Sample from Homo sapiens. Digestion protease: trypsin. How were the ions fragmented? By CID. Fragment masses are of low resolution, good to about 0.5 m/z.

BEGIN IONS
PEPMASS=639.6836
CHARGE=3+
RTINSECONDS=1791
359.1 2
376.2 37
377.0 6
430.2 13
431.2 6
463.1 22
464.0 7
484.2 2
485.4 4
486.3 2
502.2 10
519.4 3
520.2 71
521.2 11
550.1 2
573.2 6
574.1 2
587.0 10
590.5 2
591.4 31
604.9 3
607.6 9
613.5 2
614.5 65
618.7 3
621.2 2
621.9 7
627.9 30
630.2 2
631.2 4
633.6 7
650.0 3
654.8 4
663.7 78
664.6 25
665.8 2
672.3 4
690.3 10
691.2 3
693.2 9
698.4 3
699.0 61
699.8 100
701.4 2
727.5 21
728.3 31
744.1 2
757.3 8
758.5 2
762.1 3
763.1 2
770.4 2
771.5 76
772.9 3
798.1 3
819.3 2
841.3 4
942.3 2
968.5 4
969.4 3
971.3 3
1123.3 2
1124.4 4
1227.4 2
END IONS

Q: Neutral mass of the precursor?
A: 1916.029 Da, the result of (m/z minus 1.00728) times 3.

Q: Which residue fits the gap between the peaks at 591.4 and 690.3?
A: The observed gap, 98.9, agrees with the residue mass of valine (V), 99.1.

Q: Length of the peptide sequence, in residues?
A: 14 residues in total.

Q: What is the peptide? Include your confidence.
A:
1) [+229.1629]-SLPGEQEQEVAGSK[+229.1629] [secure]

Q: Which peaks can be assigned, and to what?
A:
y1	376.2
y2	463.1
y3	520.2
y4	591.4
y5	690.3
b2	430.2
b6	841.3
b9	1227.4
b9²⁺	614.5
b10²⁺	663.7
b11²⁺	699.8
b12²⁺	728.3
b13²⁺	771.5
y3-H2O	502.2
y4-H2O	573.2
y5-H2O	672.3
b10-H2O²⁺	654.8
y1 isotope	377.0
y2 isotope	464.0
y3 isotope	521.2
y4-H2O isotope	574.1
y5 isotope	691.2

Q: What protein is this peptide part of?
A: Neurogenic locus notch homolog protein 2 (NOTCH2, Q04721), residues 1609 to 1622.

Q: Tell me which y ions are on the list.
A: y1, y2, y3, y4 and y5.

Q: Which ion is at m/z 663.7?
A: Peak m/z 663.7 -> b10²⁺: the first 10 residues (SLPGEQEQEV), charge 2+.